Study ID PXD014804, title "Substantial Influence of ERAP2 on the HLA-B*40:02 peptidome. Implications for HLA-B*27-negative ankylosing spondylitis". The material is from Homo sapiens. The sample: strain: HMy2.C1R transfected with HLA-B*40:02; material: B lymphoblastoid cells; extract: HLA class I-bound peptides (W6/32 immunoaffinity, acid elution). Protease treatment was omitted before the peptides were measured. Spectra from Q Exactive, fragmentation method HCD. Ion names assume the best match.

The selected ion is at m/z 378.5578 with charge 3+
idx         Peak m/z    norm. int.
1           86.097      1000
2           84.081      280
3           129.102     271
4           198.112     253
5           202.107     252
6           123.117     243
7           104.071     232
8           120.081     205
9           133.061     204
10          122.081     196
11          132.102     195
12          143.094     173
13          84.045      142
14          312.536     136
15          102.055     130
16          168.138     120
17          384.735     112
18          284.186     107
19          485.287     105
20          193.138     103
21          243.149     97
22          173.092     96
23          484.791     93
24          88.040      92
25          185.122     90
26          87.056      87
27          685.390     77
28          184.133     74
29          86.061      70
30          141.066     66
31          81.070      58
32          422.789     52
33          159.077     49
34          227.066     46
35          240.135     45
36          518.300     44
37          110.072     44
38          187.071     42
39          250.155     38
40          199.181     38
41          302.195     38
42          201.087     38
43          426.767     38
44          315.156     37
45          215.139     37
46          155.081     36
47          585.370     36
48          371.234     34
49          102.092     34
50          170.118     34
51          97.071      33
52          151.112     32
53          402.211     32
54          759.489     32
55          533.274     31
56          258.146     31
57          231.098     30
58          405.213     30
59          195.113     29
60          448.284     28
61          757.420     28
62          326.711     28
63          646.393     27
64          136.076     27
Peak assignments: y1 +N 133.061 | b2 +KE 258.146 | b3 +F 405.213 | b4 +I 518.300 | b5 +K 646.393 | b2-H2O 240.135 | b6-H2O++ 371.234 | imm. E-H2O 84.045 | imm. K-NH3 84.081 | imm. L/I 86.097 | imm. N 87.056 | imm. E 102.055 | imm. F 120.081
Leading candidate: KEFIKIIEN (confident)
Explained intensity: 35%
Source protein: F-actin-capping protein subunit alpha-1 (CAPZA1, P52907)
Location: 226-234
Measured neutral mass: 1132.652 Da
Stretches of unproven order: K1-E2, I6-E8